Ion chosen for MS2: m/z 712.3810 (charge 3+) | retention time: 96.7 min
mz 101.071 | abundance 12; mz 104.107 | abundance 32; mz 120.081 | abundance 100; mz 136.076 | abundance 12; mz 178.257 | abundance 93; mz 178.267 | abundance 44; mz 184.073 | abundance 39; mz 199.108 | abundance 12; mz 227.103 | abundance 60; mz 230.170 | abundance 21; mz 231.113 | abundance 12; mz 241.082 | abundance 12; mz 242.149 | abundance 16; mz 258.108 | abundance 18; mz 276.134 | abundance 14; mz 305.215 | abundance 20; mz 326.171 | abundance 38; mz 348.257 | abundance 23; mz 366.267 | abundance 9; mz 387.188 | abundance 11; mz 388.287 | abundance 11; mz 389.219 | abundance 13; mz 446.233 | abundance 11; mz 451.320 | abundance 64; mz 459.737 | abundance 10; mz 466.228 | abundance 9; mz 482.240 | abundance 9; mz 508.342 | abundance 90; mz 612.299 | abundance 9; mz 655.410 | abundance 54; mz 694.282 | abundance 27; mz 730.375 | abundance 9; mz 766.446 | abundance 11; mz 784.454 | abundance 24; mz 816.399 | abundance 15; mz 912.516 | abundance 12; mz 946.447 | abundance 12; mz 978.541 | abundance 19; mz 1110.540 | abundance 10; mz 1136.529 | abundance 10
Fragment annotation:
451.320 → y1
508.342 → y2
655.410 → y3
784.454 → y4
912.516 → y5
276.134 → b2
389.219 → b3
816.399 → b7
1110.540 → b9
766.446 → y4-H2O
946.447 → b8-NH3
101.071 → a1
242.149 → int(LQ)
258.108 → int(QE)
120.081 → imm F
305.215 → cleaved tag
Best match: QFLQGQNFFLQEFGK[TMTpro] [high]
Modified residues: a TMTpro tag on K15
Molecular formula: C95[13C]7H148N22[15N]2O26
Calculated mass: 2134.1172 Da
Mass error: +1.9 ppm
Neutral mass: 2134.121 Da

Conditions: The origin of the sample is Mus musculus. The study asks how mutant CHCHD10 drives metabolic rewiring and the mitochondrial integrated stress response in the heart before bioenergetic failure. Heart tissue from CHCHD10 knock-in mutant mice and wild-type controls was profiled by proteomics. Sample details: material: heart. The enzyme used for digestion was trypsin. Tandem mass spectra were obtained on Orbitrap Fusion Lumos by means of HCD fragmentation.